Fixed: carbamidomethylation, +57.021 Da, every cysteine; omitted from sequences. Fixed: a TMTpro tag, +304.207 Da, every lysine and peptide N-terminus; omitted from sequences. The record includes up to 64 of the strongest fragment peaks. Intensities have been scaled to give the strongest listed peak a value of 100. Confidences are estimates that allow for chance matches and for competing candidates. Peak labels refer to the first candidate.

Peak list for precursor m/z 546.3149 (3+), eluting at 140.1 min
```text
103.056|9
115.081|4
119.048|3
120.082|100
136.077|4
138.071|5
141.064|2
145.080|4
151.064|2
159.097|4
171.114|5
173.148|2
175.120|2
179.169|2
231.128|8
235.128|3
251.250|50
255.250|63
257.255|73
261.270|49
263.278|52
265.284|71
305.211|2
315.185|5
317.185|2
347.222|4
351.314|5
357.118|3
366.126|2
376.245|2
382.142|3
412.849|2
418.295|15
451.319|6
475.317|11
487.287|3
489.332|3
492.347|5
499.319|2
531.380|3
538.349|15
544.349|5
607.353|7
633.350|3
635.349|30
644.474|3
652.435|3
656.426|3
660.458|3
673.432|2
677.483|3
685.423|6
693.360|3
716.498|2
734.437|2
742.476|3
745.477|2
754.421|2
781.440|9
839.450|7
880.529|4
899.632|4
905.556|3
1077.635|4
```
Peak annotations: y1 +K at 451.32, y2 +S at 538.35, y3 +F at 685.42, b1 +L at 418.30, b2 +G at 475.32, b3 +C at 635.35, b5 +FG at 839.45, a3 at 607.35, imm F at 120.08, intact tag at 305.21
Peptide call: LGCFGLFSK
Probability correct: 0.50
Close rivals: IGCFGLFSK (confidence 0.50)
The sequence fits with Ile and with Leu.
Precursor neutral mass: 1635.923 Da

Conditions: Taxon: Cricetulus griseus. Experimental condition: run type: fraction series; strain: CHO-K1 GS; material: cells; extract: tryptic peptides, high pH reversed-phase fraction; fraction: fraction 4. The protease here was trypsin. The mass spectrometer used for acquisition was timsTOF Pro.